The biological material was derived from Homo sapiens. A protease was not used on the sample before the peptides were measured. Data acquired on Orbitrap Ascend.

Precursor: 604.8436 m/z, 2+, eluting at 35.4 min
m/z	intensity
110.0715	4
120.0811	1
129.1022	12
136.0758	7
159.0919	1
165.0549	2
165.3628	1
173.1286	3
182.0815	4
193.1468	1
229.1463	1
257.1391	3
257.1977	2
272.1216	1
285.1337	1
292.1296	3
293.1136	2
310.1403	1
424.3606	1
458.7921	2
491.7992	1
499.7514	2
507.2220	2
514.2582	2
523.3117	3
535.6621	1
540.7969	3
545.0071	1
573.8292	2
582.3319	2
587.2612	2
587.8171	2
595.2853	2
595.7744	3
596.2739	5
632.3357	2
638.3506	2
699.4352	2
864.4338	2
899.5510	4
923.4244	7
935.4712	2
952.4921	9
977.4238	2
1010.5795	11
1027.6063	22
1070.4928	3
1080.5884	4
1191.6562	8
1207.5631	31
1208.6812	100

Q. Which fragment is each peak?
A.
136.0758,imm(Y)
159.0919,imm(W)
182.0815,y1+
257.1977,b2+
292.1296,y2-H2O+
293.1136,y2-NH3+
310.1403,y2+
540.7969,y8++
638.3506,y5+
699.4352,b5+
899.5510,b7+
935.4712,y7-NH3+
952.4921,y7+
1010.5795,b8-NH3+
1027.6063,b8+
1080.5884,y8+
1208.6812,parent+

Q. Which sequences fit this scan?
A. KKWQKSLQY (99%)

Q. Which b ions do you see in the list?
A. b2, b5, b7 and b8.